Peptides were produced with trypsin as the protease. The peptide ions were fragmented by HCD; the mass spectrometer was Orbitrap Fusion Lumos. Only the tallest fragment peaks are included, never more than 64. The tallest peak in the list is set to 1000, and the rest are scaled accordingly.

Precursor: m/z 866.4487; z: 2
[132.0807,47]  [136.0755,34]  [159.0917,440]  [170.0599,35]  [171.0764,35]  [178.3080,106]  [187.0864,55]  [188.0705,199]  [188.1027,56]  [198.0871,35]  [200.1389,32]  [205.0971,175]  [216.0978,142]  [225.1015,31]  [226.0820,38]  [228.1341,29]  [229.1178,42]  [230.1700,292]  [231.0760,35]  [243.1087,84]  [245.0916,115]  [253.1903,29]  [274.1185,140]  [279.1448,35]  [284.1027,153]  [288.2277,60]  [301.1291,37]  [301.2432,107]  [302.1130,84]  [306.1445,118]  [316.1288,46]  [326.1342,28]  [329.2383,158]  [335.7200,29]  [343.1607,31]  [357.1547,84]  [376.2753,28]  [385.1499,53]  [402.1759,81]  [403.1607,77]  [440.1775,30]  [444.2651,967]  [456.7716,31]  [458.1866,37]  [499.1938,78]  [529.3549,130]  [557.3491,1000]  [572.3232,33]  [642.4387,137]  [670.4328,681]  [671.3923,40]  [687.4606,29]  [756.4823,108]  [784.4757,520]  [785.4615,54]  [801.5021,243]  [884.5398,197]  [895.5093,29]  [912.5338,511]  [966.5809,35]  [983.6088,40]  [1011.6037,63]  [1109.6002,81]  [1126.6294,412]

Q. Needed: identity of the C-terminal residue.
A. Tryptophan (W).

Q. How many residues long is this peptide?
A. 12 residues in total.

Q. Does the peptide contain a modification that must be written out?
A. Yes, the peptide bears a TMT 6/10/11-plex tag on the N-terminus.

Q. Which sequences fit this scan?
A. (tmt)-VDLLNQVDWNTW (near certain, 99%)

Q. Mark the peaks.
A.
159.0917 immonium W
187.0864 y1-H2O
188.1027 internal NT-CO
198.0871 internal NT-H2O
200.1389 internal LN-CO
205.0971 y1
216.0978 internal NT
228.1341 internal LN
229.1178 internal DL
230.1700 whole tag
243.1087 internal NQ
274.1185 internal DW-CO
301.1291 internal WN
301.2432 a1
302.1130 internal DW
306.1445 y2
329.2383 b1
343.1607 internal QVD
402.1759 y3-H2O
403.1607 y3-NH3
444.2651 b2
529.3549 a3
557.3491 b3
642.4387 a4
670.4328 b4
756.4823 a5
784.4757 b5
884.5398 a6
895.5093 b6-NH3
912.5338 b6
983.6088 a7
1011.6037 b7
1109.6002 b8-NH3
1126.6294 b8